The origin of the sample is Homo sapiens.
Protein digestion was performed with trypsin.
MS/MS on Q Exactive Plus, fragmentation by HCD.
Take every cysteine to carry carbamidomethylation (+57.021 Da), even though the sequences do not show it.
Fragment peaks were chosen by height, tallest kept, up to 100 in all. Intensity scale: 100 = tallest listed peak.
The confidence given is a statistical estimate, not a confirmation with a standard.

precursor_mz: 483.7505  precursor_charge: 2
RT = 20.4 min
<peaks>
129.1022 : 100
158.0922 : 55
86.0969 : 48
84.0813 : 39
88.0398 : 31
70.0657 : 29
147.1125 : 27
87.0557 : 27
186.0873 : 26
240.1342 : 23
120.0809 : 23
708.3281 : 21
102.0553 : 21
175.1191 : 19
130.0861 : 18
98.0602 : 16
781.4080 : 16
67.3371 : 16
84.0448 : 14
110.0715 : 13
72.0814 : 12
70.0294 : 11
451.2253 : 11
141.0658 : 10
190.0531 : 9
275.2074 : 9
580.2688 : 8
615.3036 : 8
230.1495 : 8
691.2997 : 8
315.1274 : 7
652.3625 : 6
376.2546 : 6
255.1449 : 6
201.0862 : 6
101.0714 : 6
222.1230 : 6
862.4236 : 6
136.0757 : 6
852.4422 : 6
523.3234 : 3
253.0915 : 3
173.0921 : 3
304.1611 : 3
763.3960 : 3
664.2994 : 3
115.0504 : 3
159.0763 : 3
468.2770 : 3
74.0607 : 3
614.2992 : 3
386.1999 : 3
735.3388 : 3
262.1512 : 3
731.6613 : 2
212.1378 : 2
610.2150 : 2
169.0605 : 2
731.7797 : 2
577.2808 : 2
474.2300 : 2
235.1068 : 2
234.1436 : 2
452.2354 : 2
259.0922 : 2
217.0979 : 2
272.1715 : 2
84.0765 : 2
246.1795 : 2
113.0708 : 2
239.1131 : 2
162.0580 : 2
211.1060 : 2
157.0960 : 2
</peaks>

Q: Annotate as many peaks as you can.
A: y1 +K (147.1125), y2 +K (275.2074), y3 +T (376.2546), y4 +F (523.3234), y5 +E (652.3625), y6 +E (781.4080), y7 +A (852.4422), b2 +NA (186.0873), b3 +E (315.1274), y1-H2O (129.1022), y1-NH3 (130.0861), y6-H2O (763.3960), b2-NH3 (169.0605), a1 (87.0557), a2 (158.0922), imm T (74.0607), imm E-H2O (84.0448), imm K-NH3 (84.0813), imm E (102.0553), imm F (120.0809)

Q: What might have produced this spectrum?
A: NAEEFTKK, probability 99%

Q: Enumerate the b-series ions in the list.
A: b2 and b3.

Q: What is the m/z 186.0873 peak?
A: The peak at m/z 186.0873 belongs to b2, i.e. the first 2 residues (NA), charge 1+.

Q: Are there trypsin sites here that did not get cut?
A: 1 missed, following K7.